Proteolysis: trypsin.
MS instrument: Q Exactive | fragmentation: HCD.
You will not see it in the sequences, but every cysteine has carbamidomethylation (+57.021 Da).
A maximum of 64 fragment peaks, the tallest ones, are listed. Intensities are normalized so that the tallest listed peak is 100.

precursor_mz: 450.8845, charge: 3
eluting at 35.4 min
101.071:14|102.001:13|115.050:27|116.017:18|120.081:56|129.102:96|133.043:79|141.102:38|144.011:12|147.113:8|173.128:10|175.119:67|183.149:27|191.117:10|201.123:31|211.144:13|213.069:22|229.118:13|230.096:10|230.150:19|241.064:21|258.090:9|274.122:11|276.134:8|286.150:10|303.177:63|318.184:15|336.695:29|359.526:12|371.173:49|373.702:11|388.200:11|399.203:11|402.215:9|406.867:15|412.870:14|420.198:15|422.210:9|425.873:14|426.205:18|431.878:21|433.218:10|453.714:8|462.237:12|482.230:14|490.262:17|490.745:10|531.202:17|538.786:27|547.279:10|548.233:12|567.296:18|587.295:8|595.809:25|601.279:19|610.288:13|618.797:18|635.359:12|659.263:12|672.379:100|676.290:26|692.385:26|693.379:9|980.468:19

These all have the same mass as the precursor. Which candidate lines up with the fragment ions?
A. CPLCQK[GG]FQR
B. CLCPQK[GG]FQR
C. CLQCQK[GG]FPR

A; CPLCQK[GG]FQR.

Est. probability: 99%
Annotation: 101.071 [imm(Q)]; 120.081 [imm(F)]; 133.043 [a1]; 175.119 [y1]; 230.096 [a2]; 258.090 [b2]; 286.150 [y2-NH3]; 303.177 [y2]; 371.173 [b3]; 402.215 [y5-NH3^2]; 433.218 [y3-NH3]; 482.230 [y6-NH3^2]; 490.745 [y6^2]; 531.202 [b4]; 547.279 [y7^2]; 587.295 [y8-NH3^2]; 595.809 [y8^2]; 659.263 [b5]; 692.385 [y4]; 980.468 [y6]